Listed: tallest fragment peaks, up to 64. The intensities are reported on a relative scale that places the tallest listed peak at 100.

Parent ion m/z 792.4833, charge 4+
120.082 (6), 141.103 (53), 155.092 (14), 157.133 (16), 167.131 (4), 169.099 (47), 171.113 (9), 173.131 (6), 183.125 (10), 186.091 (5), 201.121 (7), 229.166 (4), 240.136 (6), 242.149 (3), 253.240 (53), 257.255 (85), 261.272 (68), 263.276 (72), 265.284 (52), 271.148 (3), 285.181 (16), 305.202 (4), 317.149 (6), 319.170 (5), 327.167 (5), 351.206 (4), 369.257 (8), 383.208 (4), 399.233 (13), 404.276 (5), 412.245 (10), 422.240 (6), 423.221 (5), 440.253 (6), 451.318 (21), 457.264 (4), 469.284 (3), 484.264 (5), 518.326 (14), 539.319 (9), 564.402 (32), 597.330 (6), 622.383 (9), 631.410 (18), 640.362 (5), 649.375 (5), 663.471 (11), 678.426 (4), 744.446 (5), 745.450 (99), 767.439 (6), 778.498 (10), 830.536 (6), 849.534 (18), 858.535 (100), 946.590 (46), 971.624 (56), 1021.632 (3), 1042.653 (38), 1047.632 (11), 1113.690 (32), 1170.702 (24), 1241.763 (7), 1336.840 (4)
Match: (tmtpro)-VGGINLLAAGAIAGVPAASLVTPADVIK(tmtpro) (near certain)
Modified residues: a TMTpro tag on the N-terminus and a TMTpro tag on K28 | Monoisotopic mass: 3165.8986 Da | Cleavages seen: 17 of 27 | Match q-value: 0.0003 | Order not shown by the fragments: I12-V21
Explained peaks: 171.113 -> int GI, 201.121 -> int SL, 240.136 -> int PAA, 242.149 -> int GAI, 327.167 -> int PAAS, 404.276 -> b1, 451.318 -> y1, 518.326 -> b3, 539.319 -> int PAASLV, 564.402 -> y2, 631.410 -> b4, 663.471 -> y3, 745.450 -> b5, 778.498 -> y4, 830.536 -> a6, 849.534 -> y5, 858.535 -> b6, 946.590 -> y6, 971.624 -> b7, 1042.653 -> b8, 1047.632 -> y7, 1113.690 -> b9, 1170.702 -> b10, 1241.763 -> b11

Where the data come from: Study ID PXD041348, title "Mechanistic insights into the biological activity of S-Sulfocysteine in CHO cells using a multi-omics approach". The sample was obtained from Cricetulus griseus. Experimental condition: run type: fraction series; strain: CHO-K1 GS; material: cells; extract: tryptic peptides, high pH reversed-phase fraction; fraction: fraction 1. The protease used was trypsin. Tandem mass spectra were obtained on timsTOF Pro.